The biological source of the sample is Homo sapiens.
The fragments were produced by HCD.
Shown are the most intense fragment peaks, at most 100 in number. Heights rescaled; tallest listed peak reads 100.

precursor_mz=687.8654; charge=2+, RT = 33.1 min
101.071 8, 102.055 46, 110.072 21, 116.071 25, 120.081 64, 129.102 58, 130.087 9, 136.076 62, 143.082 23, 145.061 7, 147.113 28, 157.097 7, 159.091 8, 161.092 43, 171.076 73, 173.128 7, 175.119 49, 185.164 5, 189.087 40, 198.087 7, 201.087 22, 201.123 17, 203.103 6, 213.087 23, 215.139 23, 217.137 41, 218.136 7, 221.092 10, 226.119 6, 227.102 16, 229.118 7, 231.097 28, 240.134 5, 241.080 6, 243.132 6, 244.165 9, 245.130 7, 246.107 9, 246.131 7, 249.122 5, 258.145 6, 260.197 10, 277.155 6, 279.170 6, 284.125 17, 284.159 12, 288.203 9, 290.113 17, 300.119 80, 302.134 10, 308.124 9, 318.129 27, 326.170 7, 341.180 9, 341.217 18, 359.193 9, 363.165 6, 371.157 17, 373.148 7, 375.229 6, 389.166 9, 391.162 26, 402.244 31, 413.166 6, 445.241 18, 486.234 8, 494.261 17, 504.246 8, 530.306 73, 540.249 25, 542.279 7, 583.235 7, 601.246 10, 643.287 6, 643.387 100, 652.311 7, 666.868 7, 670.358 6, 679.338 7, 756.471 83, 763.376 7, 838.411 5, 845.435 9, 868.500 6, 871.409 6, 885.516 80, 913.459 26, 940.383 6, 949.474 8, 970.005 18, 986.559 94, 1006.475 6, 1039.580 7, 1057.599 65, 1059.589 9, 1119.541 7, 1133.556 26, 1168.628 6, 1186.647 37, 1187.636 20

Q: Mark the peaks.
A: 175.119 -> y1 +R | 288.203 -> y2 +I | 402.244 -> y3 +N | 530.306 -> y4 +Q | 643.387 -> y5 +L | 756.471 -> y6 +L | 885.516 -> y7 +E | 986.559 -> y8 +T | 1057.599 -> y9 +A | 1186.647 -> y10 +E | 189.087 -> b2 +ST | 318.129 -> b3 +E | 389.166 -> b4 +A | 1039.580 -> y9-H2O | 1168.628 -> y10-H2O | 171.076 -> b2-H2O | 300.119 -> b3-H2O | 371.157 -> b4-H2O | 601.246 -> b6-H2O | 161.092 -> a2 | 201.087 -> int(EA) | 203.103 -> int(TE-CO) | 213.087 -> int(TE-H2O) | 215.139 -> int(EL-CO) | 231.097 -> int(TE) | 243.132 -> int(EL) | 284.125 -> int(TEA-H2O) | 302.134 -> int(TEA) | 101.071 -> immonium Q | 102.055 -> immonium E

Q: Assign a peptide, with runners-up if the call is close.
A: STEATELLQNIR
Match confidence: 0.99
Also possible: nothing close